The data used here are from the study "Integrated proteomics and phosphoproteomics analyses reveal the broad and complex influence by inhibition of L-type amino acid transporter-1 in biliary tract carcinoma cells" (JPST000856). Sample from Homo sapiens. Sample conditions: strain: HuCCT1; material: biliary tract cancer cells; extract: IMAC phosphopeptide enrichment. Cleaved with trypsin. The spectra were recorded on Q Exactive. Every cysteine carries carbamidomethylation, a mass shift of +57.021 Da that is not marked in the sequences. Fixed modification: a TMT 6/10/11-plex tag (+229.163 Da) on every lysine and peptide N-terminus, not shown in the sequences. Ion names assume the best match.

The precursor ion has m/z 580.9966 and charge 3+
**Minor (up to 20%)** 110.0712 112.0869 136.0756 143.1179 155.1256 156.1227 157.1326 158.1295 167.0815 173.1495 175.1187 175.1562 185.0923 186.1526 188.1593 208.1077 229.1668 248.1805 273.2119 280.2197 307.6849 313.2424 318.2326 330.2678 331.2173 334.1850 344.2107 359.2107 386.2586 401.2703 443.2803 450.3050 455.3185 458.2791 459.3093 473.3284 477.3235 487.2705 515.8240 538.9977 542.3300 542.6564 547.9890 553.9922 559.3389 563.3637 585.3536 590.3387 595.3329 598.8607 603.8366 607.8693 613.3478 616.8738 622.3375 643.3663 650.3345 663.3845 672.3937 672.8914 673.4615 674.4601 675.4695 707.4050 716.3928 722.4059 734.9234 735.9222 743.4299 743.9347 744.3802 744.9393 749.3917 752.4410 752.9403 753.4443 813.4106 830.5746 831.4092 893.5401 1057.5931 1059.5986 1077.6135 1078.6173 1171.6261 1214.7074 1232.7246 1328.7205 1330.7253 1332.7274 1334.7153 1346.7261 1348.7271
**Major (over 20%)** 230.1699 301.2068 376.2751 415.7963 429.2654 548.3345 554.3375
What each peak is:
m/z 376.2751: y1
m/z 415.7963: y3(2+)
m/z 301.2068: b1
m/z 429.2654: b2
m/z 613.3478: b4
m/z 450.3050: y4-H3PO4(2+)
m/z 515.8240: y5-H3PO4(2+)
m/z 559.3389: y6-H3PO4(2+)
m/z 607.8693: y7-H3PO4(2+)
m/z 813.4106: b6-H3PO4
m/z 273.2119: a1
m/z 401.2703: a2
m/z 585.3536: a4
m/z 548.3345: parent-H3PO4(3+)
m/z 230.1699: whole tag
Best match: AQPSMS[+79.9663]PKK (prob. 99%)
Modified residues: phosphorylation on S6
Formula: C65[13C]12H133N15[15N]3O22PS
Precursor mass error: +3.8 ppm
Explained intensity: 45%
Backbone bonds with an ion: 5 of 8
Neutral mass: 1739.968 Da
Order taken from the database: P3-S4, M5-S6, P7-K8